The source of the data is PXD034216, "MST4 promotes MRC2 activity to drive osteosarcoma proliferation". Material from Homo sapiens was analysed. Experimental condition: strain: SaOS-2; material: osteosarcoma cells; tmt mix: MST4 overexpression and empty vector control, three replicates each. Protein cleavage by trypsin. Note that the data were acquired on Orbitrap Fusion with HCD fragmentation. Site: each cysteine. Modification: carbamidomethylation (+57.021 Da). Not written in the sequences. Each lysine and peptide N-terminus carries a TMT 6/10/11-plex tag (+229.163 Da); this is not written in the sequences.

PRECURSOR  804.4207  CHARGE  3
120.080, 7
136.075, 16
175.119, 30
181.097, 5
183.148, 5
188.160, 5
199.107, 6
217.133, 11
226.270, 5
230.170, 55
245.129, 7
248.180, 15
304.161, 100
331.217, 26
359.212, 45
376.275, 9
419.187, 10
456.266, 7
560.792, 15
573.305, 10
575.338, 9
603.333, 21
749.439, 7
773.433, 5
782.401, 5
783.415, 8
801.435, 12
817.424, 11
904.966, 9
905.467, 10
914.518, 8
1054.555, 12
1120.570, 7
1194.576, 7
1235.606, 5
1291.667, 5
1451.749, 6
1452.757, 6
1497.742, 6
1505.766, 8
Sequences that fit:
1) EPFPTIYVDSQKEN[+0.9840]ER (99%)
Mods: deamidation on N14 | Elemental formula: C102[13C]8H169N23[15N]2O35 | Theoretical neutral mass: 2410.2422 Da | Precursor error: -0.8 ppm | Share of listed intensity explained: 82% | Bonds covered: 10 of 15 | Protein match: Asparagine--tRNA ligase, cytoplasmic (NARS1, O43776) | Protein positions: 39-54 | Protein's organism: Homo sapiens
What each peak is:
120.080,imm(F)
136.075,imm(Y)
175.119,y1
181.097,int(PT-18)
199.107,int(PT)
217.133,int(PF-28)
230.170,cleaved tag
245.129,int(PF)
304.161,y2
331.217,a1
359.212,b1
419.187,y3
456.266,b2
560.792,y7^2
575.338,a3
603.333,b3
773.433,a5
783.415,b5-18
801.435,b5
904.966,y13^2
905.467,y13^2 isotope
914.518,b6
1054.555,b14^2
1120.570,y7
1235.606,y8
1291.667,b9
1497.742,y10